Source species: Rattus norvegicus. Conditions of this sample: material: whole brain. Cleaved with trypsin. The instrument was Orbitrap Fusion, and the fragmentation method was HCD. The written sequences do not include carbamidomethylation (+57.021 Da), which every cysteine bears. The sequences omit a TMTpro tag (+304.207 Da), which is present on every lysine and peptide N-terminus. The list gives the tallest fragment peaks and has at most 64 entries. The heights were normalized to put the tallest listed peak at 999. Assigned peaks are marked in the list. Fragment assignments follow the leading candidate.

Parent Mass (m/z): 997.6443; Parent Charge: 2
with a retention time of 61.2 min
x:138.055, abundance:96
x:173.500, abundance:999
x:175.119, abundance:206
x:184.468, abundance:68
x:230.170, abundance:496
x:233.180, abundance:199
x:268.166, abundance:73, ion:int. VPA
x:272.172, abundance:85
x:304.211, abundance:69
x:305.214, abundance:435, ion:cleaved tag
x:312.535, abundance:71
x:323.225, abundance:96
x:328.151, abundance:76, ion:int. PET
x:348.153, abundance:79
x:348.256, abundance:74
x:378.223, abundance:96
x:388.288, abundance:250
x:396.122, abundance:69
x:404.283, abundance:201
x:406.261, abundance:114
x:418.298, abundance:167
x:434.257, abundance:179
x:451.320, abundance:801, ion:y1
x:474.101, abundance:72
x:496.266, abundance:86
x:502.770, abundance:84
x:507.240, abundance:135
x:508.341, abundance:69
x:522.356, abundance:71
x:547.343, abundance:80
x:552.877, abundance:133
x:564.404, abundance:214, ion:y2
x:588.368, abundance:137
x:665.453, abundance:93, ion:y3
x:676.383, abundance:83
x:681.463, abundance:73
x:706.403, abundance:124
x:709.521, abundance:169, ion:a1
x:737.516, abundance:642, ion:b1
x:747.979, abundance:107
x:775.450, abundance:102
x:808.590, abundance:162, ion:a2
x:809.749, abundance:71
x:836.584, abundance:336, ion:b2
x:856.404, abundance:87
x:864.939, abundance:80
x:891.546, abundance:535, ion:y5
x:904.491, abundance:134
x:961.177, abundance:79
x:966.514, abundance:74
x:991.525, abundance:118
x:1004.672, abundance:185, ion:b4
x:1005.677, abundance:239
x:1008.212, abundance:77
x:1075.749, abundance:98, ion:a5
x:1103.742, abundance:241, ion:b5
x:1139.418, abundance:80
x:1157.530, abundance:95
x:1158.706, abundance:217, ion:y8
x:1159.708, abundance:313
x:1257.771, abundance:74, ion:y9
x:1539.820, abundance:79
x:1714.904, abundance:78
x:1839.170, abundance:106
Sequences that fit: {"KVPAVPETLK": "very strong"}
Mods: only the fixed ones
Formula: C74[13C]21H163N15[15N]6O23
Theoretical neutral mass: 1993.2757 Da
Precursor mass error: -0.8 ppm
Share of listed intensity explained: 39%
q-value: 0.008
Observed mass: 1993.274 Da
Residues the ladder does not order: P3-A4, P6-E7